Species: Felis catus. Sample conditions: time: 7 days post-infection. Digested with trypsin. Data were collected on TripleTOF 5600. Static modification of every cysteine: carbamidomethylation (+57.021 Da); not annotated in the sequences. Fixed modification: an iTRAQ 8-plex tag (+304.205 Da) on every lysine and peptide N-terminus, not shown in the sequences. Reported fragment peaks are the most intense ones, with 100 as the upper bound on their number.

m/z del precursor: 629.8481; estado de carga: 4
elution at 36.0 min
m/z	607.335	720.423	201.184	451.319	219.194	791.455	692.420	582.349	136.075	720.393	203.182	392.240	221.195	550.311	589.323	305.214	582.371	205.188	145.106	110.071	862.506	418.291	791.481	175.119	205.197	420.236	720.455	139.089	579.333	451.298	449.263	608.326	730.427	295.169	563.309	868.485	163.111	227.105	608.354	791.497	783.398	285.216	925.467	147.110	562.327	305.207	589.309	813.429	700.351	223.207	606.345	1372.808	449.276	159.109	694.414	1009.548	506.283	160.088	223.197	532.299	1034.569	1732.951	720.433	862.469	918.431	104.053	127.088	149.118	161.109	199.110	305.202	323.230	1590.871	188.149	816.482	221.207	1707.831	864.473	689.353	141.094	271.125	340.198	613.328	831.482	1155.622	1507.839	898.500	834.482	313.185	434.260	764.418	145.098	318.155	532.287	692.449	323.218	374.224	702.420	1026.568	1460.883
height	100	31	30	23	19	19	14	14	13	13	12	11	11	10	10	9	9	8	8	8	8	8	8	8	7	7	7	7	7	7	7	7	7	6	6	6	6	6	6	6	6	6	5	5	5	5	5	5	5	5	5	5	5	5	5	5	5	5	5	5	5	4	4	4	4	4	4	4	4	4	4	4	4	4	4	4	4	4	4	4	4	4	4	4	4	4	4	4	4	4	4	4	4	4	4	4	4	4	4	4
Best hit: SGTGIAAM[Oxidation]SVMRPELIMK, probability 50% / SGTGIAAMSVM[Oxidation]RPELIMK, probability 50%
From protein: V-type proton ATPase proteolipid subunit (ATP6V0C, A0ABI7WL58)
Protein positions: 33-50
Species: Felis catus
Fragment assignments for the first candidate:
* 104.05 = imm(M)
* 305.21 = cleaved tag
* 313.19 = internal GIAA
* 392.24 = b1
* 449.26 = b2
* 451.32 = y1
* 532.30 = b3-H2O
* 550.31 = b3
* 582.35 = y2
* 589.32 = b4-H2O
* 607.34 = b4
* 692.42 = a5
* 702.42 = b5-H2O
* 720.42 = b5
* 791.46 = b6
* 791.50 = y4-NH3
* 862.51 = b7
* 1009.55 = b8
* 1034.57 = y16^2+
* 1507.84 = y10